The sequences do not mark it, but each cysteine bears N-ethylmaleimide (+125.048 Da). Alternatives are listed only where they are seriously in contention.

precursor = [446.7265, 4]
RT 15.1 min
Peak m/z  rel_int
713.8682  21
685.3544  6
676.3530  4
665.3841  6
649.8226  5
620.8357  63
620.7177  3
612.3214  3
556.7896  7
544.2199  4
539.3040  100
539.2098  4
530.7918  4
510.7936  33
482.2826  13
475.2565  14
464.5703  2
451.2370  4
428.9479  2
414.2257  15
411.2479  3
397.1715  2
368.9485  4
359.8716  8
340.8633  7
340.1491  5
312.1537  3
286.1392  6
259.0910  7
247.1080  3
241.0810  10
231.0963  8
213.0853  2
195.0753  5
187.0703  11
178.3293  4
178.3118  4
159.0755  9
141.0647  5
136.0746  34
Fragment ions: y6+ 665.38, y7++ 411.25, y9++ 482.28, y10++ 510.79, y10+++ 340.86, y11++ 539.30, y11+++ 359.87, y12++ 620.84, y12+++ 414.23, y13++ 685.35, y14++ 713.87, b2+ 259.09, b5+ 544.22, y11-NH3++ 530.79, y12-NH3++ 612.32, y13-H2O++ 676.35, b2-H2O+ 241.08, b3-H2O+ 340.15, b4-H2O+ 397.17, a2+ 231.10, int(GE-CO) 159.08, int(GE) 187.07, int(EVG) 286.14, immonium Y 136.07
Putative peptide: EEVGEYGGAARPAGHRK
Posterior probability: 99%
Formula: C75H118N26O25
Precursor error: +0.4 ppm
Explained intensity: 84%
Bond coverage: 9 of 16
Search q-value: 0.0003
Residues the ladder does not order: P12-K17

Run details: Species in the dataset: Yarrowia lipolytica and Rhodotorula toruloides. Sample conditions: strain: IFO0880; material: cells; method: label-free data-dependent acquisition, Orbitrap Fusion Lumos. Peptides were produced with trypsin as the protease. Precursors were fragmented using HCD.